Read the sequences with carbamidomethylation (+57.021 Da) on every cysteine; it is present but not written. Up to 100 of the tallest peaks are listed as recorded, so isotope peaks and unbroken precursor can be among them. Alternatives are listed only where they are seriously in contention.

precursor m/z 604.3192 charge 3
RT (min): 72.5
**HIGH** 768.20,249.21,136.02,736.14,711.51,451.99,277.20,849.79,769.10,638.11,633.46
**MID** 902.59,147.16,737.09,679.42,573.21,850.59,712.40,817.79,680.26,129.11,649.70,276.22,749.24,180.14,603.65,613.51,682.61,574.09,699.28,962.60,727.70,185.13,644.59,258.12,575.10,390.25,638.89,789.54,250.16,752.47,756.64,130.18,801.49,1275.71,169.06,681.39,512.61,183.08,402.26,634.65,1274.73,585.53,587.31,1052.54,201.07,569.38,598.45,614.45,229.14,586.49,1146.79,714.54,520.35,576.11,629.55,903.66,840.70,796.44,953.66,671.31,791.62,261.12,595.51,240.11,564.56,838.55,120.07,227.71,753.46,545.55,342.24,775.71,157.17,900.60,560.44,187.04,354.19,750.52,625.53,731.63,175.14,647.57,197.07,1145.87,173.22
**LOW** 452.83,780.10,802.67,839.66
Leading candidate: LYLM[+15.9949]EQDLRPFIEK
Confidence in the match: 99%
Other contenders: none found
Chemical formula: C83H131N19O24S
Monoisotopic mass: 1809.9335 Da
Error: +1.2 ppm
Explained intensity: 42%
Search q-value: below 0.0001
Source protein: Uncharacterized protein (TGME49_213388, S8F8Y2)
Protein positions: 490-503
Species: Toxoplasma gondii
Observed mass: 1809.936 Da
Labelled peaks: 120.07 -> imm F | 129.11 -> y1-H2O | 136.02 -> imm Y | 147.16 -> y1 | 249.21 -> a2 | 276.22 -> y2 | 277.20 -> b2 | 390.25 -> b3 | 451.99 -> y7^2+ | 598.45 -> precursor-H2O^3+ | 633.46 -> y5 | 634.65 -> y5 isotope | 638.11 -> y10^2+ | 711.51 -> y11^2+ | 768.20 -> y12^2+ | 789.54 -> y6 | 849.79 -> y13^2+ | 902.59 -> y7 | 903.66 -> y7 isotope | 1274.73 -> y10 | 1275.71 -> b10

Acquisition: Sample organism: Toxoplasma gondii. The proteins underwent trypsin digestion. Instrument = Orbitrap Eclipse. Fragment masses are of low resolution, good to about 0.5 m/z.